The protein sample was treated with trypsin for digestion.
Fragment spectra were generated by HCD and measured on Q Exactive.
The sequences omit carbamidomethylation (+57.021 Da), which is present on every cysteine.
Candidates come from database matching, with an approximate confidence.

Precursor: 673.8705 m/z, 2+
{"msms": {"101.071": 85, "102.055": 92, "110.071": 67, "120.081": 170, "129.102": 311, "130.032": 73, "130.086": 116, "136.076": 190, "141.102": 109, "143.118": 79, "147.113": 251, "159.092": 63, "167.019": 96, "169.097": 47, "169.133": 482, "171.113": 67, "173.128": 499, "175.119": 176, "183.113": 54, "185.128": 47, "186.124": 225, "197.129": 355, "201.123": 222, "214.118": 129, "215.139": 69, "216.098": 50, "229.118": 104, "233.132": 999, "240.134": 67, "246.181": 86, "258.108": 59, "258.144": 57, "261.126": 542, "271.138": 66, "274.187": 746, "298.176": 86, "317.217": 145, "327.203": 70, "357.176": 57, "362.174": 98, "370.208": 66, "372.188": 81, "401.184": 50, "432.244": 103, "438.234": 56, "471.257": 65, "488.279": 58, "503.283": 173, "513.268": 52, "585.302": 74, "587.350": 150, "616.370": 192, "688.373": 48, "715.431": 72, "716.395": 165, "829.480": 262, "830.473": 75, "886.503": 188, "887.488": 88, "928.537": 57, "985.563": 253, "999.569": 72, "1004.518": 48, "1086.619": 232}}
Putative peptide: M(ox)LTGVNVLADAVK (near certain, 99%)
Molecular formula: C58H103N15O19S | Monoisotopic mass: 1345.7275 Da | Precursor mass error: -0.8 ppm | Share of listed intensity explained: 49% | Bond coverage: 11 of 12 | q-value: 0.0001 | Measured neutral mass: 1345.726 Da
Fragment assignments:
147.113  y1
246.181  y2
317.217  y3
432.244  y4
503.283  y5
616.370  y6
715.431  y7
829.480  y8
928.537  y9
985.563  y10
1086.619  y11
261.126  b2
362.174  b3
129.102  y1-18
130.086  y1-17
197.129  b2-64
298.176  b3-64
401.184  b4-18
233.132  a2
240.134  int TGV-18
258.108  int ADA
258.144  int TGV
271.138  int GVN
327.203  int NVL
357.176  int ADAV
370.208  int GVNV
372.188  int TGVN